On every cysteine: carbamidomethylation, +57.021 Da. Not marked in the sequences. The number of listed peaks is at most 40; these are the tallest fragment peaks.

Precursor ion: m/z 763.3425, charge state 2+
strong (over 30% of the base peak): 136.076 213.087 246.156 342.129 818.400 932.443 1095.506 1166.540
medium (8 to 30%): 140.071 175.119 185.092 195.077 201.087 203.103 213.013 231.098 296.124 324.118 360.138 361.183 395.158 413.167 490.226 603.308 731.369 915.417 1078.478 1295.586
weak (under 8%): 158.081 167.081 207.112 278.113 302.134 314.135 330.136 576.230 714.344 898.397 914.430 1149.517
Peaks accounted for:
| m/z | ion |
|---|---|
| 246.156 | y2 |
| 932.443 | y8 |
| 1095.506 | y9 |
| 342.129 | b3-H2O |
| 818.400 | y7 |
| 213.087 | b2-H2O |
| 1166.540 | y10 |
| 136.076 | Imm-Y |
| 201.087 | int. EA |
| 413.167 | b4-H2O |
| 603.308 | y5 |
| 915.417 | y8-NH3 |
| 490.226 | y4 |
| 231.098 | b2 |
| 361.183 | y3 |
| 175.119 | y1 |
| 731.369 | y6 |
| 360.138 | b3 |
| 1295.586 | y11 |
| 203.103 | a2 |
| 1078.478 | y9-NH3 |
| 302.134 | int. TEA |
| 278.113 | int. YN |
| 714.344 | y6-NH3 |
| 914.430 | y8-H2O |
| 1149.517 | y10-NH3 |
| 576.230 | b5-H2O |
Best hit: ETEAYNSQIEDAR (0.99)
Error: +0.8 ppm | Bonds covered: 11 of 12 | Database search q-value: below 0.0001 | From protein: Myosin motor domain-containing protein (DPMN_026642, A0A9D4RDQ0) | Position in protein: 1293-1305 | Species: Dreissena polymorpha

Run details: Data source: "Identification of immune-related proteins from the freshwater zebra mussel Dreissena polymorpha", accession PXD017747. Taxon: Dreissena polymorpha. Cleavage enzyme: trypsin. Measurements were performed with Q Exactive HF as the instrument.